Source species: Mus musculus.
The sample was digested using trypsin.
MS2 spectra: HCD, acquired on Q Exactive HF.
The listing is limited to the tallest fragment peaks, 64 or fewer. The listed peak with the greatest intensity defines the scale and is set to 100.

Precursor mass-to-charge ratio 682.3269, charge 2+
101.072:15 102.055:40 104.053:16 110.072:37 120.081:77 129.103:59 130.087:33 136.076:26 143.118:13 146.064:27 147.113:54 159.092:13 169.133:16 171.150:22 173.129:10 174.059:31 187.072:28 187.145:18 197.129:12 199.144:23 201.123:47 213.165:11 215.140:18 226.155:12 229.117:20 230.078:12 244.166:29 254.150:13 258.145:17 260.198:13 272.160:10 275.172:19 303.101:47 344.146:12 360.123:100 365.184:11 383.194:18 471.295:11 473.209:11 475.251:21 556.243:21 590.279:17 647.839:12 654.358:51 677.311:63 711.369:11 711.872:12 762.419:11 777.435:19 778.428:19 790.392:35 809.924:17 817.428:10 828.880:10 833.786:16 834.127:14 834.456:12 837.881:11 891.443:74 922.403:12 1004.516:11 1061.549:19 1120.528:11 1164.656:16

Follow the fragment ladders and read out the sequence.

A neutral mass of 1362.639 Da follows from the precursor at m/z 682.3269 with charge 2+.

Starting from water plus a proton (19.018), the y series reads from the C-terminus:
y1 147.113: +128.095 = K
y2 275.172: +128.059 = Q
y4 475.251: +200.079 = a gap consistent with A + E, or C + P
y5 590.279: +115.028 = D
y6 677.311: +87.032 = S
y7 790.392: +113.081 = L/I
y8 891.443: +101.051 = T
y10 1061.549: +170.106 = a gap consistent with A + V, or G + L/I
Step from the final y ion to the whole peptide (MH+): 302.10 = a gap that this step does not resolve

Start at 1.007 (a proton) and follow the b series from the N-terminus:
b1 174.059: +173.052 = M with the terminal +42.01
b2 303.101: +129.042 = E
b3 360.123: +57.022 = G
b4 473.209: +113.086 = L/I

Reading, N- to C-terminus: [Acetyl]-MEGLTLSD[200.079]QK (unresolved stretches are given as masses). L = Leu or Ile.

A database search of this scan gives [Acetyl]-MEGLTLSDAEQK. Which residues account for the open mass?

- AE: calculated 200.080, observed 200.079
The whole peptide comes to 1362.634 Da, against 1362.639 measured.

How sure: confident, 99%
Fragment ions:
| m/z | ion |
|---|---|
| 101.072 | imm Q |
| 102.055 | imm E |
| 104.053 | imm M |
| 129.103 | y1-H2O |
| 130.087 | y1-NH3 |
| 146.064 | a1 |
| 147.113 | y1 |
| 173.129 | internal LS-CO |
| 174.059 | b1 |
| 187.072 | internal EG |
| 187.145 | internal LT-CO |
| 197.129 | internal LT-H2O |
| 201.123 | internal LS |
| 215.140 | internal LT |
| 254.150 | internal GLT-H2O |
| 258.145 | y2-NH3 |
| 272.160 | internal GLT |
| 275.172 | y2 |
| 303.101 | b2 |
| 360.123 | b3 |
| 473.209 | b4 |
| 475.251 | y4 |
| 556.243 | b5-H2O |
| 590.279 | y5 |
| 677.311 | y6 |
| 790.392 | y7 |
| 891.443 | y8 |
| 1061.549 | y10 |